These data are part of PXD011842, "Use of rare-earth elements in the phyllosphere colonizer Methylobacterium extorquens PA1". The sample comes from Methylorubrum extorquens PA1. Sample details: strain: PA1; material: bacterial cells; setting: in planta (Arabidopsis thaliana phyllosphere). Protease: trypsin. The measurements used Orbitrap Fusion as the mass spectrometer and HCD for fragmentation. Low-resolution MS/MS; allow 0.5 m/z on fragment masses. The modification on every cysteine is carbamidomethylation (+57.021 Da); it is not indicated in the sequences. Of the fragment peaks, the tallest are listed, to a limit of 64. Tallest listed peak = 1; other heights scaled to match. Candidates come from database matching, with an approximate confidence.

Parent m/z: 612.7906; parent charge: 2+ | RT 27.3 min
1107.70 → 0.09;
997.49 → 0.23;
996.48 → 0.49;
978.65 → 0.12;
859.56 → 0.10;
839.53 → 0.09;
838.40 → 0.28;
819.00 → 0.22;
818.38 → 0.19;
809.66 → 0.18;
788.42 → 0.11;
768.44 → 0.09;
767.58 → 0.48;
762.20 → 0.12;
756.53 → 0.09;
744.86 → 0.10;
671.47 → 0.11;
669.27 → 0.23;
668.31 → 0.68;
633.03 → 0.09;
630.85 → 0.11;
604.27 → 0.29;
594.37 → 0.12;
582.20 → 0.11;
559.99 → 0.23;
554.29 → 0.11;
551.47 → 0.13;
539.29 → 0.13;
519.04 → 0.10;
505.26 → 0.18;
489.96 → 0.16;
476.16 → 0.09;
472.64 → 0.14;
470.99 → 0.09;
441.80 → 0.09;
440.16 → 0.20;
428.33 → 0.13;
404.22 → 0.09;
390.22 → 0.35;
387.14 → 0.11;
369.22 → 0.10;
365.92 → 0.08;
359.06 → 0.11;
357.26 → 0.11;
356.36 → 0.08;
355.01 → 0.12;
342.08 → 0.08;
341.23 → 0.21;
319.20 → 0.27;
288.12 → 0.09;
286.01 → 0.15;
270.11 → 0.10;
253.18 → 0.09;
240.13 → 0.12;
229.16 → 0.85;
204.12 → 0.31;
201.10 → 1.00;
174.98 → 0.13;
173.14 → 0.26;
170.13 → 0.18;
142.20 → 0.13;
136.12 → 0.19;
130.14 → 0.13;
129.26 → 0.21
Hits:
1. VEGTAVYDAN[Deamidated]GK: 99%
Formula: C52H81N13O21 | Mass error: -0.3 ppm | Explained intensity: 53% | Backbone bonds with an ion: 9 of 11 | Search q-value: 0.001 | Precursor neutral mass: 1223.567 Da
Peak labels:
y2 +GK 204.12
y3 +N[Deamidated] 319.20
y4 +A 390.22
y5 +D 505.26
y6 +Y 668.31
y7 +V 767.58
y8 +A 838.40
y10 +GT 996.48
b2 +VE 229.16
b3 +G 286.01
b4 +T 387.14
b4-H2O 369.22
b5-H2O 440.16
b6-H2O 539.29
a2 201.10
immonium Y 136.12
y6 M+1 669.27
y7 M+1 768.44
y8 M+1 839.53
y10 M+1 997.49